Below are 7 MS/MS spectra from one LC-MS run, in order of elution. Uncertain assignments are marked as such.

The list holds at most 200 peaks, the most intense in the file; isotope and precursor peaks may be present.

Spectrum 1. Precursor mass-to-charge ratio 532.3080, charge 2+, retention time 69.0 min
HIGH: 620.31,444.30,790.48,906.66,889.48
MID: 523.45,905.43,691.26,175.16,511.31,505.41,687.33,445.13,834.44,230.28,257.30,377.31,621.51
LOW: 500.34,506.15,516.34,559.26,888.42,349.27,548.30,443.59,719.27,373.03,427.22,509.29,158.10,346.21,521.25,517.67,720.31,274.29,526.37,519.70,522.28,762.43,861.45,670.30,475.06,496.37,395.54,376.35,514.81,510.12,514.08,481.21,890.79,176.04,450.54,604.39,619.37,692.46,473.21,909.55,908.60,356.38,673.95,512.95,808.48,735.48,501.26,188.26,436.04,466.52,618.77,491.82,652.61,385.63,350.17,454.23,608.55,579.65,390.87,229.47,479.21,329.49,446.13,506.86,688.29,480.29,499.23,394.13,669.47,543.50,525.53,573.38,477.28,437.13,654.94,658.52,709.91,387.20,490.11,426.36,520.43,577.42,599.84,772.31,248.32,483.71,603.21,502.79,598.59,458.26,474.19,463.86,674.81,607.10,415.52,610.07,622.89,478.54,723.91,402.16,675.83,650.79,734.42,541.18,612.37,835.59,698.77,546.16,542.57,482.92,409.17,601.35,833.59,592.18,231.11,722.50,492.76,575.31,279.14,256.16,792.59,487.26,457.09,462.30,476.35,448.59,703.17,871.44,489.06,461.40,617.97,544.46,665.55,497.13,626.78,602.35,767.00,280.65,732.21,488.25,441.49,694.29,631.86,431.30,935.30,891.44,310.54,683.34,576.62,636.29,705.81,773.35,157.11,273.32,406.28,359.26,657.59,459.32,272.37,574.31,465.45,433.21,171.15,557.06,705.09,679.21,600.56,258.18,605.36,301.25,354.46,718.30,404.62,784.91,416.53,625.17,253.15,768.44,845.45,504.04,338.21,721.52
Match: [TMT6plex]-FQN[Deamidated]AVVR
Probability correct: 99%
Precursor mass error: -1.0 ppm
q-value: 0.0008
Precursor neutral mass: 1062.601 Da
Annotated peaks:
- 620.31: b3
- 444.30: y4
- 790.48: b5
- 889.48: b6
- 523.45: p-H2O²⁺
- 691.26: b4
- 175.16: y1
- 505.41: b2
- 687.33: y6
- 445.13: y4 isotope
- 257.30: y2-NH3
- 377.31: b1
- 621.51: b3 isotope
- 559.26: y5
- 349.27: a1
- 692.46: b4 isotope
- 688.29: y6 isotope

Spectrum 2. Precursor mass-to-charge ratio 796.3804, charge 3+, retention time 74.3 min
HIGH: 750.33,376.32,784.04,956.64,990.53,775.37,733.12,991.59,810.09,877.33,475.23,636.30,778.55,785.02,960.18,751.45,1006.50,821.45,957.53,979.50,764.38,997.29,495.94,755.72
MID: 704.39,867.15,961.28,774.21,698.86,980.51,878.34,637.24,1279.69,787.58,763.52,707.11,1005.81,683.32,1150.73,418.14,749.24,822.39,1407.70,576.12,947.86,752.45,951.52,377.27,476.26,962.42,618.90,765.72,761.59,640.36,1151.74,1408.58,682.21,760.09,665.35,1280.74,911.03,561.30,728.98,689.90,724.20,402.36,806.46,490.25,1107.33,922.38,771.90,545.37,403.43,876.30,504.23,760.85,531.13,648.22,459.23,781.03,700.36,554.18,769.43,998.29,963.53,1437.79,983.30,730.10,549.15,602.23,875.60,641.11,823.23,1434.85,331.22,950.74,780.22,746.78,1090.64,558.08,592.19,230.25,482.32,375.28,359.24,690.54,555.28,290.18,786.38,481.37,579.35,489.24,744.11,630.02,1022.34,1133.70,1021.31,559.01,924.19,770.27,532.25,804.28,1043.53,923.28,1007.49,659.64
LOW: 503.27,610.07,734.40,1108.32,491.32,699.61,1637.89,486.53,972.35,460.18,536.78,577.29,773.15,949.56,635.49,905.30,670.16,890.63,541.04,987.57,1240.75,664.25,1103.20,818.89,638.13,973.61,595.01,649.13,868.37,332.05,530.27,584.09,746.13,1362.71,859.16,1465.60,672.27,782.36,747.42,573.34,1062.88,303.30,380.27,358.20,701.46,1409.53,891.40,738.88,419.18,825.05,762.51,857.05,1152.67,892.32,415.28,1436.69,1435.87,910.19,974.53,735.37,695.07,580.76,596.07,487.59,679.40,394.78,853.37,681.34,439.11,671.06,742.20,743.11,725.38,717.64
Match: [TMT6plex]-ESDSTGAIC[Carbamidomethyl]EQGTAN[Deamidated]C[Carbamidomethyl]VK[TMT6plex] as its M+1 isotope
Probability correct: 90%
Protein's organism: Paratrimastix pyriformis
Precursor neutral mass: 2386.119 Da (M+1 peak)
Annotated peaks:
- 750.33: y4
- 376.32: y1
- 956.64: b16²⁺
- 990.53: b8
- 733.12: b12²⁺
- 991.59: b8 isotope
- 810.09: b14-H2O²⁺
- 877.33: b7
- 475.23: y2
- 751.45: y4 isotope
- 821.45: y5
- 979.50: y7
- 704.39: b11²⁺
- 698.86: y10²⁺
- 980.51: y7 isotope
- 878.34: b7 isotope
- 1279.69: b10
- 749.24: b5
- 822.39: y5 isotope
- 1407.70: b11
- 377.27: y1 isotope
- 476.26: y2 isotope
- 618.90: y9²⁺
- 640.36: b10²⁺
- 1408.58: b11 isotope
- 1280.74: b10 isotope
- 561.30: b3
- 806.46: b6
- 490.25: y7²⁺
- 922.38: y6
- 876.30: b15²⁺
- 648.22: b4
- 331.22: a1
- 923.28: y6 isotope
- 649.13: b4 isotope

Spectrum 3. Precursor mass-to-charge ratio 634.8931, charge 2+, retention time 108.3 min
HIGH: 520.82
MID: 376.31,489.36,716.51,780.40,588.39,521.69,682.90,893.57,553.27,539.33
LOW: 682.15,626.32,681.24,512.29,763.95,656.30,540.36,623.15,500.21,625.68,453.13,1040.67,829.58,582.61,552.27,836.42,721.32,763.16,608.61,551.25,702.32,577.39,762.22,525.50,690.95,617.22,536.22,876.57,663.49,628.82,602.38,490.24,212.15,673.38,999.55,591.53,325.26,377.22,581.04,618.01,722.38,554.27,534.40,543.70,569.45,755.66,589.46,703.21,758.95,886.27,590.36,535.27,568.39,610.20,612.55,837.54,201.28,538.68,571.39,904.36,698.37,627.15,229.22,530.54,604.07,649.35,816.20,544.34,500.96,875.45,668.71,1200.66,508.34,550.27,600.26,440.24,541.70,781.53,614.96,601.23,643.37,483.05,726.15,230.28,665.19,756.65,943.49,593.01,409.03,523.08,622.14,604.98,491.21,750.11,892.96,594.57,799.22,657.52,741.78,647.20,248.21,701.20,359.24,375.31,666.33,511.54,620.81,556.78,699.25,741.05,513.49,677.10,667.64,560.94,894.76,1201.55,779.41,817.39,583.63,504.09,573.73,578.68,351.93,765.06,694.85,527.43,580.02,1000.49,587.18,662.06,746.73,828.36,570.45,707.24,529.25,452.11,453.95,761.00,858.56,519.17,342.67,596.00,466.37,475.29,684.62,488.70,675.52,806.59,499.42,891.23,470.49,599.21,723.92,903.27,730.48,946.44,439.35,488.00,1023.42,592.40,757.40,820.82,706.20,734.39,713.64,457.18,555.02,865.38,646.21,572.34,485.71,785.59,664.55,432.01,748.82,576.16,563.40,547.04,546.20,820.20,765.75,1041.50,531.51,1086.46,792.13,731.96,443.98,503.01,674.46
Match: DIPNLQVIK[TMT6plex]
Probability correct: 99%
Precursor mass error: +1.1 ppm
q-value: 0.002
Protein's organism: Paratrimastix pyriformis
Precursor neutral mass: 1267.772 Da
Annotated peaks:
- 520.82: y7²⁺
- 376.31: y1
- 489.36: y2
- 716.51: y4
- 780.40: b7
- 588.39: y3
- 893.57: b8
- 553.27: b5
- 681.24: b6
- 490.24: y2 isotope
- 377.22: y1 isotope
- 554.27: b5 isotope
- 589.46: y3 isotope
- 781.53: b7 isotope
- 894.76: b8 isotope

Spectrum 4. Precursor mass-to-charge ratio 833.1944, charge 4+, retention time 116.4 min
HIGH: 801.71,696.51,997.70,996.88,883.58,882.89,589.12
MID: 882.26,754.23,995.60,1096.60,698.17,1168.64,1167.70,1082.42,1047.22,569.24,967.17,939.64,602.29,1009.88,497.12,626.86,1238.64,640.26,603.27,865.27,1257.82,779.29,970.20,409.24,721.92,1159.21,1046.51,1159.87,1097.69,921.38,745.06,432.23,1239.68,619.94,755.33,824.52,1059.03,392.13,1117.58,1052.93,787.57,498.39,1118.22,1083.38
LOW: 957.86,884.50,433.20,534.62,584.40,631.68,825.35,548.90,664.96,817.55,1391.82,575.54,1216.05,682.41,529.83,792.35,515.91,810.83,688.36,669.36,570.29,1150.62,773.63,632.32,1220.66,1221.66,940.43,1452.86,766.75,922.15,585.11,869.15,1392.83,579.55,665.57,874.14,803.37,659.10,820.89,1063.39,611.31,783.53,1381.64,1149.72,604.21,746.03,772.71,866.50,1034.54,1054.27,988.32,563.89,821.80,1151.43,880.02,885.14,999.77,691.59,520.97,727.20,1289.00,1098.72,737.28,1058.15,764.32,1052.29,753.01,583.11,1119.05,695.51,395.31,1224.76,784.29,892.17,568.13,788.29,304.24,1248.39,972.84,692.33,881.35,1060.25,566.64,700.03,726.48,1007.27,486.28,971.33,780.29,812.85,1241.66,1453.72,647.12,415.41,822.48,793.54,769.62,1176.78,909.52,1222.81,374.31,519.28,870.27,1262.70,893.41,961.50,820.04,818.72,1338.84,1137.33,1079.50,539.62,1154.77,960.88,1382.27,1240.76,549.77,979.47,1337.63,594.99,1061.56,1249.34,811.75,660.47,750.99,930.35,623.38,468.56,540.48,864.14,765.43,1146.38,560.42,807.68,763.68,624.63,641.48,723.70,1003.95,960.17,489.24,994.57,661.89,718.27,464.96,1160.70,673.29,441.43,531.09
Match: [TMT6plex]-TK[TMT6plex]EPGSFGEPLYLDVAATIQNAHQQ[Deamidated]R
Probability correct: 50%
Alternatives: [TMT6plex]-TK[TMT6plex]EPGSFGEPLYLDVAATIQNAHQ[Deamidated]QR (45%)
Precursor neutral mass: 3328.748 Da
Annotated peaks, assuming the first:
- 801.71: b11²⁺
- 696.51: b9²⁺
- 996.88: b14²⁺
- 882.89: b12²⁺
- 882.26: y7
- 754.23: y6
- 995.60: y8
- 1096.60: y9
- 1167.70: y10
- 1082.42: b16²⁺
- 569.24: y4
- 967.17: b23³⁺
- 939.64: b13²⁺
- 1009.88: b24³⁺
- 1238.64: y11
- 640.26: y5
- 865.27: y15²⁺ or y7-NH3
- 970.20: y17²⁺
- 409.24: b3²⁺
- 1159.21: b18-H2O²⁺
- 1046.51: b15²⁺
- 1097.69: y9 isotope
- 432.23: y3
- 1239.68: y11 isotope
- 755.33: y6 isotope
- 817.55: b3
- 1391.82: b9
- 688.36: b2
- 570.29: y4 isotope
- 1220.66: y11-H2O
- 1452.86: y13
- 1392.83: b9 isotope
- 783.53: y14²⁺
- 1034.54: y18²⁺
- 1453.72: y13 isotope
- 818.72: b3 isotope

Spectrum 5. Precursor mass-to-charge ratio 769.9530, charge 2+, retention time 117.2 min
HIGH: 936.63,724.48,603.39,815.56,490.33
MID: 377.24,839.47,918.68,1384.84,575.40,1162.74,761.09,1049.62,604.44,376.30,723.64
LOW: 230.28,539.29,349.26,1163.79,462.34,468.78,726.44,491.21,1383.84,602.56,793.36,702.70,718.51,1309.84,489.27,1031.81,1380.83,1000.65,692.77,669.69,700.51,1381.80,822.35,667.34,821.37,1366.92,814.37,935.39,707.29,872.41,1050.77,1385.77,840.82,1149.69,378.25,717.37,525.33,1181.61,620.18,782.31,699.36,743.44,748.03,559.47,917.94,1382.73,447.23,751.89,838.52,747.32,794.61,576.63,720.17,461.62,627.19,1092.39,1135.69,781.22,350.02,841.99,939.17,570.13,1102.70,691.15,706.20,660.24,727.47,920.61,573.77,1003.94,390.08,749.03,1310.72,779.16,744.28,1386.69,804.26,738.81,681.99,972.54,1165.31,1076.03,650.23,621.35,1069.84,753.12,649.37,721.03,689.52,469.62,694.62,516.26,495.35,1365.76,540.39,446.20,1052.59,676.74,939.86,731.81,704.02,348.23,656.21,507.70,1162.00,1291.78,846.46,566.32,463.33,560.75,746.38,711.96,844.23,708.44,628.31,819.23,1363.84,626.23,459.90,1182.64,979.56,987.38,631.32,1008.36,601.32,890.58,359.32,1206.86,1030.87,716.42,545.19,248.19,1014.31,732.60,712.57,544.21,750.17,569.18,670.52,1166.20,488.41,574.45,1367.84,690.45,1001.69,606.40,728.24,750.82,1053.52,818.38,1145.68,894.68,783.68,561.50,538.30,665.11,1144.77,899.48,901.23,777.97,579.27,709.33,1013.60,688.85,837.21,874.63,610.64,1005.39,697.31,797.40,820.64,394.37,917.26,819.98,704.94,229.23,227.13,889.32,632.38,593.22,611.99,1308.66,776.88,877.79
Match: [TMT6plex]-FLLPN[Deamidated]GQYK[TMT6plex]
Probability correct: 99%
Precursor mass error: +0.3 ppm
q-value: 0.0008
Protein's organism: Paratrimastix pyriformis
Precursor neutral mass: 1537.891 Da
Annotated peaks:
- 936.63: y6
- 724.48: y4
- 603.39: b3
- 815.56: b5
- 490.33: b2
- 377.24: b1
- 839.47: y5
- 575.40: a3
- 1162.74: y8
- 761.09: p-H2O²⁺
- 1049.62: y7
- 604.44: b3 isotope
- 376.30: y1
- 539.29: y2
- 349.26: a1
- 462.34: a2
- 468.78: y6²⁺
- 491.21: b2 isotope
- 1000.65: b7
- 1050.77: y7 isotope
- 378.25: b1 isotope
- 540.39: y2 isotope
- 1001.69: b7 isotope

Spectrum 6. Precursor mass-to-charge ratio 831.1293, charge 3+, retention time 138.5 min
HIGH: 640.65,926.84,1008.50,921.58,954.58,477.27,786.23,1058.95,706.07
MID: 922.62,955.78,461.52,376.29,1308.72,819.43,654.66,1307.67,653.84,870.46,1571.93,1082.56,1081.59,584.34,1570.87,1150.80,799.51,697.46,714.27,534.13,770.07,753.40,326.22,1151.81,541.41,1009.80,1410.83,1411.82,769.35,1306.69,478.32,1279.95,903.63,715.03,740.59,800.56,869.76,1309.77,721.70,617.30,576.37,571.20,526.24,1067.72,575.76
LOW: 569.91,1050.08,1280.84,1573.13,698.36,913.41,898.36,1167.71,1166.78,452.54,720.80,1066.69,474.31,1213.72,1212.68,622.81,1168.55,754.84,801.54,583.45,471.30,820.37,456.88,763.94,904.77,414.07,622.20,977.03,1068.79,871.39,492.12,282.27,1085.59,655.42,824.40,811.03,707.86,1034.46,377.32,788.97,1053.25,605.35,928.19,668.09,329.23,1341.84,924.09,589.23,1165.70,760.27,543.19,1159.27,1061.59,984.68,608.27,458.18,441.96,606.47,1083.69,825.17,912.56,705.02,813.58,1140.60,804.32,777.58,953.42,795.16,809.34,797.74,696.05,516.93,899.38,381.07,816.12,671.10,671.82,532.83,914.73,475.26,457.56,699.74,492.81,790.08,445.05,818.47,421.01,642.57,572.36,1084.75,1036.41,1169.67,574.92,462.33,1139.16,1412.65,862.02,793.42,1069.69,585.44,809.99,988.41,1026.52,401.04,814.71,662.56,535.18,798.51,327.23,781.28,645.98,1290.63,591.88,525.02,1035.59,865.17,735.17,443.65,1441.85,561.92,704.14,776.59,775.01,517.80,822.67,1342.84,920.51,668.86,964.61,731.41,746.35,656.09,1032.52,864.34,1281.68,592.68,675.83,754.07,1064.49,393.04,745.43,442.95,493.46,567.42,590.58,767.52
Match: [TMT6plex]-QLLLEQPVEMC[Carbamidomethyl]PALYTK[TMT6plex]
Probability correct: 99%
Precursor mass error: +1.2 ppm
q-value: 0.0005
Protein's organism: Paratrimastix pyriformis
Precursor neutral mass: 2490.366 Da
Annotated peaks:
- 640.65: b9²⁺
- 926.84: b14²⁺
- 1008.50: b15²⁺
- 921.58: y6
- 954.58: b6 or y14²⁺
- 477.27: y2
- 786.23: b11²⁺
- 706.07: b10²⁺
- 922.62: y6 isotope
- 461.52: y6²⁺
- 376.29: y1
- 870.46: b13²⁺
- 1571.93: b11 isotope
- 1081.59: y7
- 584.34: b3
- 1570.87: b11
- 1150.80: b8
- 697.46: b4
- 753.40: y4
- 1151.81: b8 isotope
- 1410.83: b10
- 1411.82: b10 isotope
- 478.32: y2 isotope
- 1067.72: y16²⁺
- 698.36: b4 isotope
- 1212.68: y8
- 471.30: b2
- 585.44: b3 isotope

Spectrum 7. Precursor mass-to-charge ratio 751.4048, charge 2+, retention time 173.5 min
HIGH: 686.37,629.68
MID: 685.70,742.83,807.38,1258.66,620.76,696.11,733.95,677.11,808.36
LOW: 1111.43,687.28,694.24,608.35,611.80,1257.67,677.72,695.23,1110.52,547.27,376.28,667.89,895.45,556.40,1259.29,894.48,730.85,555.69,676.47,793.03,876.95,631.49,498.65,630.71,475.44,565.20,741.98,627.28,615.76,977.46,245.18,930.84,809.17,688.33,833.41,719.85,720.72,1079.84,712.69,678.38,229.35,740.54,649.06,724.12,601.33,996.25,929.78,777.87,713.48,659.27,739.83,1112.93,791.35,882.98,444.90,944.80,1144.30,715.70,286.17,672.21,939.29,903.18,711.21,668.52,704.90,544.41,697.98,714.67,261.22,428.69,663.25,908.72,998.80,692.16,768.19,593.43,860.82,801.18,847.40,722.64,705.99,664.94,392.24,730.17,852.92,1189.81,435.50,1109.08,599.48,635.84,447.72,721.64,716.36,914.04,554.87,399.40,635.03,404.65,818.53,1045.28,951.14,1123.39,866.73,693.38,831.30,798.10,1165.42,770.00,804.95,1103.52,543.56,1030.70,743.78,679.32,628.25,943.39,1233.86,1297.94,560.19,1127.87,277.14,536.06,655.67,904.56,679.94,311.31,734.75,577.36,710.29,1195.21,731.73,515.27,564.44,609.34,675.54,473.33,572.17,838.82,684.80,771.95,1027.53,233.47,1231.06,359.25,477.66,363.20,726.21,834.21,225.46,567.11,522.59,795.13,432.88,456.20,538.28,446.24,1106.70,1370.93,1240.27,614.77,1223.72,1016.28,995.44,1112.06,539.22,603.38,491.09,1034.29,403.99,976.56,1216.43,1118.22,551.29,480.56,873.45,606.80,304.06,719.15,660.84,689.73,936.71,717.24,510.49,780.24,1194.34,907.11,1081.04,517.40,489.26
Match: [TMT6plex]-Q[Deamidated]STFLSTDFLL
Probability correct: 65%
Precursor neutral mass: 1500.795 Da
Annotated peaks:
- 807.38: b5
- 694.24: b4
- 608.35: y5
- 1257.67: b9
- 1110.52: b8
- 547.27: b3
- 894.48: b6
- 676.47: b4-H2O
- 977.46: b7-H2O
- 245.18: y2
- 609.34: y5 isotope

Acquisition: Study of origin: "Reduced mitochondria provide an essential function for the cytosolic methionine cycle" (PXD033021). Sample: Paratrimastix pyriformis. The sample: material: cells; tmt channels: differential centrifugation subcellular fractions (LOPIT). Proteins were proteolysed with trypsin. For these measurements the instrument was Orbitrap Fusion and fragmentation was done by CID. Low-resolution MS/MS; allow 0.5 m/z on fragment masses.